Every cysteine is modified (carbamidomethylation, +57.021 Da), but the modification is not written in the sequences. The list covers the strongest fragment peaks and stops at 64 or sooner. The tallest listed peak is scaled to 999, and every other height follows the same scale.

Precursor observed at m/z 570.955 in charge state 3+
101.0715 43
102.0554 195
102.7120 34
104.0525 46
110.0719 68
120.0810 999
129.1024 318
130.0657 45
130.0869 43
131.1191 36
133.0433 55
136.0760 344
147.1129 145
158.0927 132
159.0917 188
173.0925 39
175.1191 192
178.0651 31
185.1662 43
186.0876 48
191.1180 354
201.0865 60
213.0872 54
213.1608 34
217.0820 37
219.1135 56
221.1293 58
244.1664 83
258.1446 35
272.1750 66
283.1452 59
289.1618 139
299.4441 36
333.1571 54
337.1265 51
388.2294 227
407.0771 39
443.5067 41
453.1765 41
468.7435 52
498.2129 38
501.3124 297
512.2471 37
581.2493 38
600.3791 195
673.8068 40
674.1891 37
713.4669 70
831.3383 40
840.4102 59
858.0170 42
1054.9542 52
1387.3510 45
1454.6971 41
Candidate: TPHAEDM(ox)AELVIVGGR [0.90]
Theoretical neutral mass: 1709.8407 Da
Intensity explained: 28%
Bonds covered: 6 of 15
Neutral mass: 1709.843 Da
Order taken from the database: T1-E9
What each peak is:
ion	m/z
E immonium	102.0554
M immonium	104.0525
H immonium	110.0719
y1-NH3	158.0927
y1	175.1191
y3	289.1618
y4	388.2294
y5	501.3124
y6	600.3791
y7	713.4669

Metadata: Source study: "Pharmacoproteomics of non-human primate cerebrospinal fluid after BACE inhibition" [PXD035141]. The biological material was derived from Macaca mulatta. The sample: material: cerebrospinal fluid. Protease for the digest: trypsin. Instrument: Q Exactive (fragmentation by HCD).